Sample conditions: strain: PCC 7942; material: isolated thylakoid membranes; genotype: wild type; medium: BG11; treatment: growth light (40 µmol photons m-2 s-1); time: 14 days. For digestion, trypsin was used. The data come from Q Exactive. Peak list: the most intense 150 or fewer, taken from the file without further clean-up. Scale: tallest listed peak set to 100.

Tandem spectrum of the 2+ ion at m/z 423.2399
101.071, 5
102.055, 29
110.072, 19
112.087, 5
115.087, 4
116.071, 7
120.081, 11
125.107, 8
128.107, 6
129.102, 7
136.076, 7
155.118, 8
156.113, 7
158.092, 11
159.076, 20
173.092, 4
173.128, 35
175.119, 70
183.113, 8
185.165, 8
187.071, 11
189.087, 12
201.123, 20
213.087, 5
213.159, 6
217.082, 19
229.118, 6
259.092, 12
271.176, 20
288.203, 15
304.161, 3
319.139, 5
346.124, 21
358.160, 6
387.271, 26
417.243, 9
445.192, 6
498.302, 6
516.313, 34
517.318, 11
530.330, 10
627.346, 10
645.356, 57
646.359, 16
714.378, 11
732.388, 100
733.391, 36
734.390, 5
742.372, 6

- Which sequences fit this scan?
  LSEEVLR
How sure: near certain

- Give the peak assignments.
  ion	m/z
imm E	102.06
imm R-NH3	112.09
y1-NH3	158.09
a2	173.13
y1	175.12
b2-H2O	183.11
VL-CO internal	185.17
SE-CO internal	189.09
b2	201.12
VL internal	213.16
SE internal	217.08
EV internal	229.12
EE internal	259.09
y2-NH3	271.18
y2	288.20
SEE internal	346.12
EEV internal	358.16
y3	387.27
SEEV internal	445.19
y4-H2O	498.30
y4	516.31
y4 13C	517.32
y5-H2O	627.35
y5	645.36
y5 13C	646.36
y6-H2O	714.38
y6	732.39
y6 13C	733.39
y6 13C2	734.39